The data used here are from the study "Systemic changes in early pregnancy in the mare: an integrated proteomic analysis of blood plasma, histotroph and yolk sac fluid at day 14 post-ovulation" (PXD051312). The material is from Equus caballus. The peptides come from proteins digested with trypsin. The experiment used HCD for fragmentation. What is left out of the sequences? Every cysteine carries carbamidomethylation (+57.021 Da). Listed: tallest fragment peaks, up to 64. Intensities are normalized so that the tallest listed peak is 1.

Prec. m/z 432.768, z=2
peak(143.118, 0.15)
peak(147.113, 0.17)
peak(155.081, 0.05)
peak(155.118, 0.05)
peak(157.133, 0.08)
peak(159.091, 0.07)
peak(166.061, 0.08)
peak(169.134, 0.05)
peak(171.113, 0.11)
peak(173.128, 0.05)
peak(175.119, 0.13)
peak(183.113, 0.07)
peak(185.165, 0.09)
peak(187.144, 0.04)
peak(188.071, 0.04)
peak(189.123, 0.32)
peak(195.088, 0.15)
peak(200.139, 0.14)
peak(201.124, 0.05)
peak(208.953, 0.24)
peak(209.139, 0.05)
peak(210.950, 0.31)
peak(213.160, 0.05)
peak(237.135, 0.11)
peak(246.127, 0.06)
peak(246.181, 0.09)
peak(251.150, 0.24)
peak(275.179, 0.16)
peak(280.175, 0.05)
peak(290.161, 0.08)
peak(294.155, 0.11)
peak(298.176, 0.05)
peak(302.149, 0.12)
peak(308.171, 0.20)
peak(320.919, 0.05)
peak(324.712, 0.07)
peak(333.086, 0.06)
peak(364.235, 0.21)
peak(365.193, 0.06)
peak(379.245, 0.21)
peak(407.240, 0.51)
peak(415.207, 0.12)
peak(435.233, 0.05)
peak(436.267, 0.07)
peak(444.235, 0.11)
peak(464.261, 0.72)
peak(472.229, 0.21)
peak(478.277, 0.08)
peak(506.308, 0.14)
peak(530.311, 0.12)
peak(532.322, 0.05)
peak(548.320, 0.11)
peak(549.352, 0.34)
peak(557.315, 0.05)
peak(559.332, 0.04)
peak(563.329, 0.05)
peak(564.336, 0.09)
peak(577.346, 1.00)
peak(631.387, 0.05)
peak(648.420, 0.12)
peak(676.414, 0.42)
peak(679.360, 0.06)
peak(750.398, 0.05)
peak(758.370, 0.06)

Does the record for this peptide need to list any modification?
Modifications to report: none.

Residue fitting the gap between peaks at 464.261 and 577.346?
Gap of 113.085 observed, consistent with residue mass 113.084 for leucine or isoleucine (L/I).

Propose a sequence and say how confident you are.
AVVHGIVLG
Match probability: 95%

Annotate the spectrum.
* 189.123 = y2+
* 171.113 = b2+
* 407.240 = b4+
* 464.261 = b5+
* 577.346 = b6+
* 676.414 = b7+
* 559.332 = b6-H2O+
* 143.118 = a2+
* 379.245 = a4+
* 436.267 = a5+
* 549.352 = a6+
* 648.420 = a7+
* 294.155 = internal-VHG
* 308.171 = internal-HGI

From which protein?
NPC intracellular cholesterol transporter 2 (NPC2, F7CIW5), residues 72 to 80.

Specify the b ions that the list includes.
b2, b4, b5, b6 and b7.

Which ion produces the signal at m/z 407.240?
The identity of the m/z 407.240 peak is b4+: the first 4 residues (AVVH), charge 1+.

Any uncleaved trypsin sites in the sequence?
None were missed.